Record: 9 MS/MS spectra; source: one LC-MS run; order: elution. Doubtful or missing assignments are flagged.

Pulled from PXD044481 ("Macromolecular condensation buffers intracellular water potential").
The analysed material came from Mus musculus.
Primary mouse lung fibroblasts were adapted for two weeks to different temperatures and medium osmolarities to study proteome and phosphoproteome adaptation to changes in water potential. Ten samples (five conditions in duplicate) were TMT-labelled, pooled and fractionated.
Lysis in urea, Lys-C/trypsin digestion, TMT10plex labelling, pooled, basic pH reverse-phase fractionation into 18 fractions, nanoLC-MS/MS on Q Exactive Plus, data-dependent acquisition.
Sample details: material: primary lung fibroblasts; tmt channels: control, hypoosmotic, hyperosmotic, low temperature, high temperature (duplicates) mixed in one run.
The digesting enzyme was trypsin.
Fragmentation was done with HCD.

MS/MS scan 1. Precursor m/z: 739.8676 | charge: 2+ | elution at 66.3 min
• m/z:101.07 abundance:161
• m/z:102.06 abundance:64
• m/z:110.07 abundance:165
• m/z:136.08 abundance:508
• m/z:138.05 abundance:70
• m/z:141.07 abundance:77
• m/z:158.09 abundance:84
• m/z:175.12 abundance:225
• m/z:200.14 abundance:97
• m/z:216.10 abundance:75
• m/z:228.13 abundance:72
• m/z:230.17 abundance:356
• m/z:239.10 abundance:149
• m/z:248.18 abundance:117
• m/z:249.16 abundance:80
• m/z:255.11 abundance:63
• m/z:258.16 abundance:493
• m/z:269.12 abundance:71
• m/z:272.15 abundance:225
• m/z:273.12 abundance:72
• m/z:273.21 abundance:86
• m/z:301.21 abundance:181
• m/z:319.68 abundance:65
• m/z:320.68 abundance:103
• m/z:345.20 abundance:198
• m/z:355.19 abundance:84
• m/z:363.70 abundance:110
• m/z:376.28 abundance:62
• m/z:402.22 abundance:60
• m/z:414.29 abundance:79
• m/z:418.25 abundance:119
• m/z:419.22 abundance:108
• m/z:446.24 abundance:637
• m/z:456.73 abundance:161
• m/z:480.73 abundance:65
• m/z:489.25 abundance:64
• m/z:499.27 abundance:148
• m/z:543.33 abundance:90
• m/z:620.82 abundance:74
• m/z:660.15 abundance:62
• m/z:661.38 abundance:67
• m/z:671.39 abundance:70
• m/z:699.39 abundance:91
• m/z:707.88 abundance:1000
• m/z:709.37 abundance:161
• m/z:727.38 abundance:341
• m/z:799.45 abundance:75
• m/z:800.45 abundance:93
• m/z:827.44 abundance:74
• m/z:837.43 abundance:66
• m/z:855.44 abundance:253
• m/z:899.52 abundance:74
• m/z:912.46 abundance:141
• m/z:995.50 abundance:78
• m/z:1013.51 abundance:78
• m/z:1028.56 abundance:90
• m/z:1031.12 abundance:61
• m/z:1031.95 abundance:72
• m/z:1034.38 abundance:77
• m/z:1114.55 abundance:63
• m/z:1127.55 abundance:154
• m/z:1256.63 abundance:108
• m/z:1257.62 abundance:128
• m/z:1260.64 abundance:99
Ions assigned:
175.12	y1
301.21	b1
414.29	b2
543.33	b3
671.39	b4
1028.56	b7
158.09	y1-17
258.16	y2-64
273.21	a1
101.07	imm. Q
102.06	imm. E
230.17	whole tag
Putative peptide: (tmt)-ALEQQ(deam)VEEM(ox)R, 80%

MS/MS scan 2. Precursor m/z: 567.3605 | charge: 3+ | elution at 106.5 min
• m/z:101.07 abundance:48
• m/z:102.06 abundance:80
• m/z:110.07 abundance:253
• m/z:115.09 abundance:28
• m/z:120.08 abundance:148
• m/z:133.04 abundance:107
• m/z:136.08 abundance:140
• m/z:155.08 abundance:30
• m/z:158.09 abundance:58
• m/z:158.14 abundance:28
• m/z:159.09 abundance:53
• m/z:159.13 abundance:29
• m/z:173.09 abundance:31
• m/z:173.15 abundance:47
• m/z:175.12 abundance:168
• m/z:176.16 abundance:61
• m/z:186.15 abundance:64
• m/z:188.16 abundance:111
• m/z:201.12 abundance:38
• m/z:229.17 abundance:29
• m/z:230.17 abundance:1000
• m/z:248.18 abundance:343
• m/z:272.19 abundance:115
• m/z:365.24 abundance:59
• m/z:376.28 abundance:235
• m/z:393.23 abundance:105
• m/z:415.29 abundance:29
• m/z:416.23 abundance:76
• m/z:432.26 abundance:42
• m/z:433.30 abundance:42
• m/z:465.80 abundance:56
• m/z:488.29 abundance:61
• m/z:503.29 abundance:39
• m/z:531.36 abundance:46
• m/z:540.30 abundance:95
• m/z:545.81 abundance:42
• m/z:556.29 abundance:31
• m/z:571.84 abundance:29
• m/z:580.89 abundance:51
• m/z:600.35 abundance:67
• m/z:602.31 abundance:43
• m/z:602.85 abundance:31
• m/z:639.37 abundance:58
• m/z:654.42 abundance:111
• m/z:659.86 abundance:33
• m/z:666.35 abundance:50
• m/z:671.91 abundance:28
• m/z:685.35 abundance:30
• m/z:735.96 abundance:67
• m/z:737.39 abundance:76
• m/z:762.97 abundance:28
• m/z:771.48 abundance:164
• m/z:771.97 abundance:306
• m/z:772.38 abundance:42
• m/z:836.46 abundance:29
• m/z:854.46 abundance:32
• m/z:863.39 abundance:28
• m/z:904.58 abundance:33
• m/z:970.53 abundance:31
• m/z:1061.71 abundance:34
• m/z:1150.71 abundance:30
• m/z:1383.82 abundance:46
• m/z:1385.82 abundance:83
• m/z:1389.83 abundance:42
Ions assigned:
376.28	y1
1061.71	y5
531.36	y5^2+
580.89	y6^2+
654.42	y7^2+
393.23	b1
540.30	b2
639.37	b3
854.46	b5
365.24	a1
101.07	imm. Q
120.08	imm. F
136.08	imm. Y
230.17	whole tag
Putative peptide: (tmt)-YFVSQLK(tmt)K(tmt), 98%
Modifications: a TMT 6/10/11-plex tag on the N-terminus, a TMT 6/10/11-plex tag on K7 and a TMT 6/10/11-plex tag on K8
Elemental formula: C73[13C]12H137N14[15N]3O18
Termini: one end was not made by the enzyme
Residues whose order the peaks leave open: S4-Q5, L6-K7

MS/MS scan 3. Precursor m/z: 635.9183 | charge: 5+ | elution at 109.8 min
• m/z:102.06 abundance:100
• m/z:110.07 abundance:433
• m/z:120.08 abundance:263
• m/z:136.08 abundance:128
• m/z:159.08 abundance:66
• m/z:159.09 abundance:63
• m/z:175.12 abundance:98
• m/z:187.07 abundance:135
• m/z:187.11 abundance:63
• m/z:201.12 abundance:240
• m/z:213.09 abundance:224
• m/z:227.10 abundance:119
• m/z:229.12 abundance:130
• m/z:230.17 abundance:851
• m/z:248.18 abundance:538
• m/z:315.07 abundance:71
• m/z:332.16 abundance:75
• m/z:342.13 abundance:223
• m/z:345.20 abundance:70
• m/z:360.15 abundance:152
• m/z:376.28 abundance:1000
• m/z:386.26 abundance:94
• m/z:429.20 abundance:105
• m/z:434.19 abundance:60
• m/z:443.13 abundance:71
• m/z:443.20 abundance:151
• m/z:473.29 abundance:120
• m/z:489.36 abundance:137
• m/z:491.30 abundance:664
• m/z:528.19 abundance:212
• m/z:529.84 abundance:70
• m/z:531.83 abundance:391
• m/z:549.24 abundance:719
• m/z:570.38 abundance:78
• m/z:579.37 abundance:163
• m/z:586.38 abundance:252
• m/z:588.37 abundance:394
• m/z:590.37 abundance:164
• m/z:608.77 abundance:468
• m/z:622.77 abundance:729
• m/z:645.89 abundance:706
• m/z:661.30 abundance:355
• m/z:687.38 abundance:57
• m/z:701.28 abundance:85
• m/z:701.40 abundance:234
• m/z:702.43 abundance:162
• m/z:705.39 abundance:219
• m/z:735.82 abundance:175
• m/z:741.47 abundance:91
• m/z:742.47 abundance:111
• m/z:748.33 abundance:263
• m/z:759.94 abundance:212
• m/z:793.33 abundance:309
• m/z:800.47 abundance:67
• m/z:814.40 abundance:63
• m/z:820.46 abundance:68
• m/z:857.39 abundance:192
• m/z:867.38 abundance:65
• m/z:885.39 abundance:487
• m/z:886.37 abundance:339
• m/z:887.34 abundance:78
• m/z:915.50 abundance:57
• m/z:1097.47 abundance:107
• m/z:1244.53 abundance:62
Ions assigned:
376.28	y1
491.30	y2
590.37	y3
705.39	y4
531.83	y5^2+
588.37	y6^2+
645.89	y7^2+
702.43	y8^2+
759.94	y9^2+
345.20	b1
661.30	b5
748.33	b6
885.39	b7
443.20	b7^2+
1097.47	b9
549.24	b9^2+
1244.53	b10
622.77	b10^2+
735.82	b12^2+
793.33	b13^2+
886.37	b15^2+
473.29	y2-18
687.38	y4-18
579.37	y6-18^2+
867.38	b7-18
434.19	b7-18^2+
857.39	a7
159.08	internal DA-28
187.07	internal DA
201.12	internal DI-28
213.09	internal PD
227.10	internal PE
229.12	internal DI
342.13	internal PED
360.15	internal PDF
528.19	internal PEDAD
586.38	internal DLK(tmt)
701.28	internal PDFPED
701.40	internal DLK(tmt)D
102.06	imm. E
110.07	imm. H
120.08	imm. F
230.17	whole tag
Putative peptide: (tmt)-DGSGDSHPDFPEDADIDLK(tmt)DVDK(tmt) at M+1, 99%
Modifications: a TMT 6/10/11-plex tag on the N-terminus, a TMT 6/10/11-plex tag on K19 and a TMT 6/10/11-plex tag on K23
Elemental formula: C128[13C]12H215N30[15N]3O50
Residues whose order the peaks leave open: G2-D5, P8-D9, P11-E12

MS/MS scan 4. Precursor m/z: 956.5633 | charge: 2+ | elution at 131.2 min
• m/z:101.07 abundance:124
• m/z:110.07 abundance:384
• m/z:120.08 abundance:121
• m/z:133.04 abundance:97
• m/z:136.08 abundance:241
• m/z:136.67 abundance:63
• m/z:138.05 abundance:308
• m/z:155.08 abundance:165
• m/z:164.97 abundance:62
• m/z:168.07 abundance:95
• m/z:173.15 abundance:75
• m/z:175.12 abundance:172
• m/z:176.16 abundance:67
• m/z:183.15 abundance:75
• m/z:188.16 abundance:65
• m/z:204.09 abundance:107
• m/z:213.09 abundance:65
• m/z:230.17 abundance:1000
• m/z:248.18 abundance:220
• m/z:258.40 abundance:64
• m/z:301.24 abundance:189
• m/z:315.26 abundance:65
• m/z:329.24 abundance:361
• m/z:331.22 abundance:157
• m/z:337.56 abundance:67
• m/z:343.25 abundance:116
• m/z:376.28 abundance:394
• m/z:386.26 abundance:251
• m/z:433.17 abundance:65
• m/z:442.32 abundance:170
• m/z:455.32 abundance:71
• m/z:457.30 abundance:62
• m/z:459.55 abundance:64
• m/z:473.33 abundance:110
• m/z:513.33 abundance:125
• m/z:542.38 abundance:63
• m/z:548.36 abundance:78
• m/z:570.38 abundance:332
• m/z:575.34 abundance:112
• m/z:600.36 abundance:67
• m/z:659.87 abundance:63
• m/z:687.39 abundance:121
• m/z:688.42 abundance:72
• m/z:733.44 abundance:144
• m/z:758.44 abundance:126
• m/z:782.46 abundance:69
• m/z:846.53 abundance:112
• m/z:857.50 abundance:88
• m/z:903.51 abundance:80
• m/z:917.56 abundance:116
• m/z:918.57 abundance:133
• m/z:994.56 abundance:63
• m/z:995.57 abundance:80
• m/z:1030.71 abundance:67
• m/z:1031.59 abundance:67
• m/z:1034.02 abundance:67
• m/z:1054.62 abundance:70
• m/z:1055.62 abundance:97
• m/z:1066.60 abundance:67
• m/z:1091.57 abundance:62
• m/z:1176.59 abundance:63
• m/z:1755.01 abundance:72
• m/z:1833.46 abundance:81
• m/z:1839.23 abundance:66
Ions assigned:
376.28	y1
513.33	y2
600.36	y3
687.39	y4
758.44	y5
857.50	y6
994.56	y7
329.24	b1
442.32	b2
570.38	b3
733.44	b4
846.53	b5
917.56	b6
1054.62	b7
301.24	a1
542.38	a3
101.07	imm. Q
110.07	imm. H
136.08	imm. Y
230.17	whole tag
918.57	b6 13C
995.57	y7 13C
1055.62	b7 13C
Putative peptide: (tmt)-VIQYLAHVASSHK(tmt) at M+1, 99%
Modifications: a TMT 6/10/11-plex tag on the N-terminus and a TMT 6/10/11-plex tag on K13
Elemental formula: C82[13C]8H145N21[15N]2O22
Residues whose order the peaks leave open: none

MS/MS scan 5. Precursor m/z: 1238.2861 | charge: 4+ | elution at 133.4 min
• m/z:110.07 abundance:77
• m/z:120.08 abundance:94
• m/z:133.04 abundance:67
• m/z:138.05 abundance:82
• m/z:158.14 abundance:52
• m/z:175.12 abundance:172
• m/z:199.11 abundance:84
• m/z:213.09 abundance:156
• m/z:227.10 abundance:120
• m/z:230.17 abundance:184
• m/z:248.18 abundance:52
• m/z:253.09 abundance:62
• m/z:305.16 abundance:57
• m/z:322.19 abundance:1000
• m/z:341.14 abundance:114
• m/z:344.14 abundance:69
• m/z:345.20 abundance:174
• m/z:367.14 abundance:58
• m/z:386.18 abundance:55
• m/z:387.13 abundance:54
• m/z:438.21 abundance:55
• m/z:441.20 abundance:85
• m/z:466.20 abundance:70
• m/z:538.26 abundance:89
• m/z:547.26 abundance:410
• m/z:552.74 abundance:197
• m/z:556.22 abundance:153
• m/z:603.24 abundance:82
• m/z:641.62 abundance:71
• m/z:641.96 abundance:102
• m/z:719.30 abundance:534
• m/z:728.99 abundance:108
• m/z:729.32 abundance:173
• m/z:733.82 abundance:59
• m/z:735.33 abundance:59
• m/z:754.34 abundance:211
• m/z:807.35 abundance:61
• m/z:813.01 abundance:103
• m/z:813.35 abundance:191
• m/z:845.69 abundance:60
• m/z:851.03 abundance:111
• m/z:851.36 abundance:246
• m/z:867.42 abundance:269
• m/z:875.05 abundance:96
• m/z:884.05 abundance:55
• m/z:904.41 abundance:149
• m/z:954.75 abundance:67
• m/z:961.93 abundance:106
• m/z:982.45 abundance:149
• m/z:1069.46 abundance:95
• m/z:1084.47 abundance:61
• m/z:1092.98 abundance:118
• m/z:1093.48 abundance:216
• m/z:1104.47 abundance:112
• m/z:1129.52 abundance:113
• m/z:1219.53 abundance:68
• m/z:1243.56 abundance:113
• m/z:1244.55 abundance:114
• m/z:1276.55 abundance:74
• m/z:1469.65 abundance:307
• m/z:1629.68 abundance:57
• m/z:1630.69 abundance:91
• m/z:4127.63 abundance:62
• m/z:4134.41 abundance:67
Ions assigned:
175.12	y1
322.19	y2
538.26	y4
754.34	y6
867.42	y7
982.45	y8
1129.52	y9
1243.56	y10
1469.65	y12
735.33	y12^2+
1629.68	y13
345.20	b1
547.26	b3
719.30	b5
1104.47	b9
552.74	b9^2+
904.41	b13^2+
961.93	b14^2+
641.62	b14^3+
1092.98	b16^2+
728.99	b16^3+
813.01	b18^3+
851.03	b19^3+
884.05	b20^3+
954.75	b22^3+
305.16	y2-17
1084.47	b16-17^2+
199.11	internal PE-28
213.09	internal PD
227.10	internal PE
253.09	internal DH
341.14	internal PEN
344.14	internal DID
367.14	internal HDN
386.18	internal GDGR
387.13	internal C(cam)PE
441.20	internal PDID
466.20	internal HDNV
556.22	internal PDIDD
603.24	internal PENFD
110.07	imm. H
120.08	imm. F
133.04	imm. C(cam)
230.17	whole tag
641.96	b14^3+ 13C
729.32	b16^3+ 13C
813.35	b18^3+ 13C
851.36	b19^3+ 13C
1093.48	b16^2+ 13C
1244.55	y10 13C
1630.69	y13 13C
Putative peptide: (tmt)-DSDGDGRGDAC(cam)K(tmt)DDFDHDNVPDIDDIC(cam)PENFDISETDFR at M+3, 60%; alternatively (tmt)-DSDGDGRGDAC(cam)K(tmt)DDFDHDN(deam)VPDIDDIC(cam)PENFDISETDFR at M+2, 40%
Either deamidation, or the instrument picked a heavier isotope.

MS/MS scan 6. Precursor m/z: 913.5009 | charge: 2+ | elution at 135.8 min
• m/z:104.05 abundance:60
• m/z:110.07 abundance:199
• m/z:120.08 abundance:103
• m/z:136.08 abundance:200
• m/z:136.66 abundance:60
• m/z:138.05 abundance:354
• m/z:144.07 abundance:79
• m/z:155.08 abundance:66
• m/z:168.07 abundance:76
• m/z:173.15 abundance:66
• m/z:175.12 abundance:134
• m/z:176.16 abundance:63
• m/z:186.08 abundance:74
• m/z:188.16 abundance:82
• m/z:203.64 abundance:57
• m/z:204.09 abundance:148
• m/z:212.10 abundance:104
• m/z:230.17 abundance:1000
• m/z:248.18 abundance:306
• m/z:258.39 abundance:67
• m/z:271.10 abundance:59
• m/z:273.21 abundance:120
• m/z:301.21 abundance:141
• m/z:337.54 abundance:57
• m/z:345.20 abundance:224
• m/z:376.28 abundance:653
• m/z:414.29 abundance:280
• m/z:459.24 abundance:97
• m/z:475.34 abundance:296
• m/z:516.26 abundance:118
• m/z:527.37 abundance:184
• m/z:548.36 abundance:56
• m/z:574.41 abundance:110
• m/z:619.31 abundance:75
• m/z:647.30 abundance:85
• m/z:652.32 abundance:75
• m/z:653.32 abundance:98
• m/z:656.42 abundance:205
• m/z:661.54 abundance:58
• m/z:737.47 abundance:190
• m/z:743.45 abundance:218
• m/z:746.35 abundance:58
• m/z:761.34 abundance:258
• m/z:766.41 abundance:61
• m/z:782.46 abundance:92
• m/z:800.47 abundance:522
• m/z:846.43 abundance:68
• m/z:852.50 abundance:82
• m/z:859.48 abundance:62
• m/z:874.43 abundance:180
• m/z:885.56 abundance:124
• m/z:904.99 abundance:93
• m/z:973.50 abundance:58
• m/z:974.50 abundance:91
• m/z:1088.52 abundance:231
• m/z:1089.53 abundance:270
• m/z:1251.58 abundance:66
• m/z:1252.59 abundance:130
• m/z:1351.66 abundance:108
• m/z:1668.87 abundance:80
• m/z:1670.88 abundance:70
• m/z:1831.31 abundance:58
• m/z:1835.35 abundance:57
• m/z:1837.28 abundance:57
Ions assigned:
376.28	y1
475.34	y2
574.41	y3
737.47	y4
852.50	y5
345.20	b1
459.24	b2
516.26	b3
647.30	b4
761.34	b5
874.43	b6
973.50	b7
1088.52	b8
1251.58	b9
619.31	a4
846.43	a6
104.05	imm. M
136.08	imm. Y
230.17	whole tag
974.50	b7 13C
1089.53	b8 13C
1252.59	b9 13C
Putative peptide: (tmt)-DNGMNLVDYVVK(tmt) at M+1, 99%
Modifications: a TMT 6/10/11-plex tag on the N-terminus and a TMT 6/10/11-plex tag on K12
Elemental formula: C75[13C]8H135N17[15N]2O24S
Residues whose order the peaks leave open: none

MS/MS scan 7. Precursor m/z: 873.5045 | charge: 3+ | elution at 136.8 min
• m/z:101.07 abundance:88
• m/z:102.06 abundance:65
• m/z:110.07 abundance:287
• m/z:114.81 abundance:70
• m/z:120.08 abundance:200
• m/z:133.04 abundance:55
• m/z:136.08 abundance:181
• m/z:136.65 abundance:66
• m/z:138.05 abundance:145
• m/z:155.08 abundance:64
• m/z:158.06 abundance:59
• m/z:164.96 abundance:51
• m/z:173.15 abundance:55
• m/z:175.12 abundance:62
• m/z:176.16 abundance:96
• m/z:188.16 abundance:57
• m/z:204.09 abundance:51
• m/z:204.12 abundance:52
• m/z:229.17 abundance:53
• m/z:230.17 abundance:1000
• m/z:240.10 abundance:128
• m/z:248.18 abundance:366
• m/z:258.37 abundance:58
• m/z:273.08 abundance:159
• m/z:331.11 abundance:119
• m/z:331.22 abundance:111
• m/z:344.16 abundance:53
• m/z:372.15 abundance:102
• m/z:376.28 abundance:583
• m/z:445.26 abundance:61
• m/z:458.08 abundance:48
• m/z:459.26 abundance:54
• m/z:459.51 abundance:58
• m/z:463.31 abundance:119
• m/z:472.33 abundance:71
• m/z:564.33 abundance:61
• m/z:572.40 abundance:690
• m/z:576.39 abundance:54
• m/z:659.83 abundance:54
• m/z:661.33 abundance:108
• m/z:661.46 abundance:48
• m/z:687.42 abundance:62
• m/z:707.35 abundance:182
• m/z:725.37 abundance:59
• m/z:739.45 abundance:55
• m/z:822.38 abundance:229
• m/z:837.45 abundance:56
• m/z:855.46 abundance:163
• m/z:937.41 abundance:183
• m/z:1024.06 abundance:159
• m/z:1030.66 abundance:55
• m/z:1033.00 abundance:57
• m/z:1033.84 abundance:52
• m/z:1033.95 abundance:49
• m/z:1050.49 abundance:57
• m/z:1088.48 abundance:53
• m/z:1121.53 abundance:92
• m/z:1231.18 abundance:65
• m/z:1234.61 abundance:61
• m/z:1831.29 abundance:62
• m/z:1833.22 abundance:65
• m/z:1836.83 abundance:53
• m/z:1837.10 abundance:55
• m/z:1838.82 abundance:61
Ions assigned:
376.28	y1
572.40	y3
687.42	y4
331.22	b1
445.26	b2
707.35	b4
822.38	b5
937.41	b6
1050.49	b7
1121.53	b8
1234.61	b9
1024.06	b14^2+
564.33	a3
101.07	imm. Q
120.08	imm. F
230.17	whole tag
Putative peptide: (tmt)-TNFDN(deam)DIALVQLK(tmt)DPVK(tmt), 99%
Modifications: a TMT 6/10/11-plex tag on the N-terminus, deamidation on N5, a TMT 6/10/11-plex tag on K13 and a TMT 6/10/11-plex tag on K17
Elemental formula: C110[13C]12H199N24[15N]3O35
Residues whose order the peaks leave open: F3-D4, V10-K13, P15-V16

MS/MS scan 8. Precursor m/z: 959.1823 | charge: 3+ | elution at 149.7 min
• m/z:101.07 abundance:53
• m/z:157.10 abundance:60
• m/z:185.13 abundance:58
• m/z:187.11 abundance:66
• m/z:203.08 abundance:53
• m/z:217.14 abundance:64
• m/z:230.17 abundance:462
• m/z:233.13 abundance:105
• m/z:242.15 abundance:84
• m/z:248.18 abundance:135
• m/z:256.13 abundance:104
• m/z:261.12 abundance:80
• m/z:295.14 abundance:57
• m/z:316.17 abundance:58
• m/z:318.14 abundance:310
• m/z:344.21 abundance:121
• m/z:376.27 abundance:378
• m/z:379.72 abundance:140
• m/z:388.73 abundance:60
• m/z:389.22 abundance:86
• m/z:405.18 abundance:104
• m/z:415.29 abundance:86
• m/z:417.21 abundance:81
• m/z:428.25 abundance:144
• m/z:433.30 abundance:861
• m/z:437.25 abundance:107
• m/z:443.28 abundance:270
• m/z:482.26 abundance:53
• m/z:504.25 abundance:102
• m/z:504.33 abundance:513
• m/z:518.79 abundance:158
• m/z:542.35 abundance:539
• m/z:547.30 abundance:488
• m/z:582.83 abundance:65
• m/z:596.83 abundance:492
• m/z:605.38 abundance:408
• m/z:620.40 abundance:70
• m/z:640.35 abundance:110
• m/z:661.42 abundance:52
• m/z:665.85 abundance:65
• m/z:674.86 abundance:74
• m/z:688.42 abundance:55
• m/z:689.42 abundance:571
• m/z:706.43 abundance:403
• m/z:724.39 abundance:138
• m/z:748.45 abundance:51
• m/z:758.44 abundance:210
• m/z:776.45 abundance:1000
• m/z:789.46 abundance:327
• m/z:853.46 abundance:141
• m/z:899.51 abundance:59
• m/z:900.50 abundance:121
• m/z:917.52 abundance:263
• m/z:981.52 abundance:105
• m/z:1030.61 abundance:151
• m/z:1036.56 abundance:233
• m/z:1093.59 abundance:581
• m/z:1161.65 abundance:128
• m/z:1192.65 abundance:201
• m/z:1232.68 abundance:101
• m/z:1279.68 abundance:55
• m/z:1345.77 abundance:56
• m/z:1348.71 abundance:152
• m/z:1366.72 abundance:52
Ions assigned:
376.27	y1
433.30	y2
504.33	y3
605.38	y4
706.43	y5
853.46	y6
981.52	y7
344.21	b1
443.28	b2
542.35	b3
689.42	b4
776.45	b5
1036.56	b7
1093.59	b8
1192.65	b9
1279.68	b10
1366.72	b11
688.42	y5-18
789.46	y6-64
917.52	y7-64
482.26	y7-18^2+
1030.61	y8-64
1161.65	y9-64
1232.68	y10-64
1345.77	y11-64
758.44	b5-18
1348.71	b11-18
415.29	a2
661.42	a4
748.45	a5
157.10	internal GV
185.13	internal LA
187.11	internal VS
203.08	internal AM
233.13	internal PY-28
242.15	internal LQ
261.12	internal PY
316.17	internal LAM
318.14	internal PYG
405.18	internal SPYG
417.21	internal PYGV
504.25	internal PYGVS
101.07	imm. Q
230.17	whole tag
Putative peptide: (tmt)-NVVFSPYGVSSVLAMLQM(ox)TTAGK(tmt) at M+1, 80%; alternatively (tmt)-NVVFSPYGVSSVLAMLQ(deam)M(ox)TTAGK(tmt), 10%
Either deamidation, or the instrument picked a heavier isotope.

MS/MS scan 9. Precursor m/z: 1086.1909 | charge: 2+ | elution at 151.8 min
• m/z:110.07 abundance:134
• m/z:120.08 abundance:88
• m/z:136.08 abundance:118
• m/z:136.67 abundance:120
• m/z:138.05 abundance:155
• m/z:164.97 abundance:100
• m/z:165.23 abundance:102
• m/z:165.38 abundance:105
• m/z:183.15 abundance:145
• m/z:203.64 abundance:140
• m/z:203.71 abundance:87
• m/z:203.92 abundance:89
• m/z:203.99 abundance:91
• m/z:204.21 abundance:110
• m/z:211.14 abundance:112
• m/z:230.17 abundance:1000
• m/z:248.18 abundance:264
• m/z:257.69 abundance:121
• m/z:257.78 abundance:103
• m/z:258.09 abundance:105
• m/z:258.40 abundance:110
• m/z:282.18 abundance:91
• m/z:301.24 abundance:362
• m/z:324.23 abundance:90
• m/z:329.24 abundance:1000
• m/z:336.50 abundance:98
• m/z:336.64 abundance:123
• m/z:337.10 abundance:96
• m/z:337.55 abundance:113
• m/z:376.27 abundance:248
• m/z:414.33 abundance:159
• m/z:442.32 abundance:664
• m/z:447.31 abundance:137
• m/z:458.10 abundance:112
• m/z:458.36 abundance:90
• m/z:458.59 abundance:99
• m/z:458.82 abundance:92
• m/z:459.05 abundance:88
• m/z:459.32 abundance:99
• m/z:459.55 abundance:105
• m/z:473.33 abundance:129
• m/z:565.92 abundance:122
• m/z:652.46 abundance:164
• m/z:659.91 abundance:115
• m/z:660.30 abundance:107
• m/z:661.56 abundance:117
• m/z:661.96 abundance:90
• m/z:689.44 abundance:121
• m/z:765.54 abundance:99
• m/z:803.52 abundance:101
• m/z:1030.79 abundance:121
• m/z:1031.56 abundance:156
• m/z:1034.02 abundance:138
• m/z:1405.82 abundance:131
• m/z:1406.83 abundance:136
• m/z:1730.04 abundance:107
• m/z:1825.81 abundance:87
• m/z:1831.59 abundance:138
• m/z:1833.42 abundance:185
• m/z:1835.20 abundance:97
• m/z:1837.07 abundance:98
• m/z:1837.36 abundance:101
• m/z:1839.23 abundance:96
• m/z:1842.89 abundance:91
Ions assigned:
376.27	y1
447.31	y2
689.44	y4
329.24	b1
442.32	b2
652.46	b4
765.54	b5
301.24	a1
414.33	a2
282.18	internal LPA
324.23	internal IPI
136.08	imm. Y
230.17	whole tag
Putative peptide: (tmt)-VIPILPALSYALLEAK(tmt) at M+2, 85%
Modifications: a TMT 6/10/11-plex tag on the N-terminus and a TMT 6/10/11-plex tag on K16
Elemental formula: C99[13C]8H179N19[15N]2O25
Residues whose order the peaks leave open: P3-I4, P6-L12, L13-E14